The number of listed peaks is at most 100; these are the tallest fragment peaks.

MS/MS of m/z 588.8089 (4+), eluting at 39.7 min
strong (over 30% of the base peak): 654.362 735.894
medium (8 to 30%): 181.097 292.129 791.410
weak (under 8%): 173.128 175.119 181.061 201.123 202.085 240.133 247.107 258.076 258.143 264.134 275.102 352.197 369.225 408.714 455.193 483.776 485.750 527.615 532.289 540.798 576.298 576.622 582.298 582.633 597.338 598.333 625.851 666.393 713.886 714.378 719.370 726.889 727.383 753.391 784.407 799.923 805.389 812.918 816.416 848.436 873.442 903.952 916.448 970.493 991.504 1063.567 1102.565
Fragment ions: 719.370 [y6], 816.416 [y7], 408.714 [y7 2+], 873.442 [y8], 970.493 [y9], 485.750 [y9 2+], 784.407 [y15 2+], 812.918 [y16 2+], 848.436 [y17 2+], 991.504 [y20 2+], 201.123 [b2], 258.143 [b3], 903.952 [y18-NH3 2+], 240.133 [b3-H2O], 173.128 [a2]
Best candidate: LSGLSAQAGPSGKDLPGPTEERGK
Confidence: 0.90
Other candidates: none found
PTMs: none | Calculated monoisotopic mass: 2351.2081 Da | Error: -0.7 ppm | Explained intensity: 10%

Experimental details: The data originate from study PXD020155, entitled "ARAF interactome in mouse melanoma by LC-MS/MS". The sample derives from Mus musculus. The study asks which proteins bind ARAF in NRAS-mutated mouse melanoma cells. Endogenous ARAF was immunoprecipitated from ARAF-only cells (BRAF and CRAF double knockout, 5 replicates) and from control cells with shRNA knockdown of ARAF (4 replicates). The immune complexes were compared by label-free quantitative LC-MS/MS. Conditions of this sample: strain: NRAS-mutated mouse melanoma cells; material: cultured melanoma cells; medium: HAM F-12 with 10% fetal bovine serum; extract: anti-ARAF immunoprecipitation, on-bead tryptic digest. Protein digestion was performed with trypsin. The instrument was Q Exactive HF-X, and the fragmentation method was HCD.